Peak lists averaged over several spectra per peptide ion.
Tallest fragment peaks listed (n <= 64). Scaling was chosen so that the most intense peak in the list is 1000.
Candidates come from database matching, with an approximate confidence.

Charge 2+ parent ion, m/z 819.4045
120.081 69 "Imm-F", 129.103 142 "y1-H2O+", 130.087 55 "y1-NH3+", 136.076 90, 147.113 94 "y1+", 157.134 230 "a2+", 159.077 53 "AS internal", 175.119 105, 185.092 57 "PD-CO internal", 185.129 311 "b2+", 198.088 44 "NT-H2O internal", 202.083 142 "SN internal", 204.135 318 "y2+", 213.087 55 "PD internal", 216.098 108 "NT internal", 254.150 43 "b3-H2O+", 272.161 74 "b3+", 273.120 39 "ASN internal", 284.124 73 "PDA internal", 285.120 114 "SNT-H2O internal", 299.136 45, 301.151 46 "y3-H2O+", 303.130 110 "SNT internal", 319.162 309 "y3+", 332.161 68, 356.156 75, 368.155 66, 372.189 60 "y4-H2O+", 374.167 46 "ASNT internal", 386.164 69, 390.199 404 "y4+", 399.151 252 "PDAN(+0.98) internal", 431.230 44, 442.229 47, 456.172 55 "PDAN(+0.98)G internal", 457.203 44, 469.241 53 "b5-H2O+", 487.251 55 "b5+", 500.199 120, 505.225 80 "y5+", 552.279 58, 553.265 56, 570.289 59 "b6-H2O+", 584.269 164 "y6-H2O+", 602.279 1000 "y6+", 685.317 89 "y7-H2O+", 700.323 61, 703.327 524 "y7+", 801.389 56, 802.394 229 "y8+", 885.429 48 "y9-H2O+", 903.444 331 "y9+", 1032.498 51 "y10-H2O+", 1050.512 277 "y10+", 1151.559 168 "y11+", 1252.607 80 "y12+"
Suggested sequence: LASNTTFTVTPDAN(+0.98)GK [99%]
Modified residues: deamidation on N14; Formula: C70H112N18O27; Theoretical neutral mass: 1636.7944 Da; Matched intensity: 87%; Source protein: Flagellar hook-associated protein 1 (flgK, P33235); Position in protein: 376-391

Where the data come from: Material from Escherichia coli was analysed. Tandem mass spectra were obtained by HCD.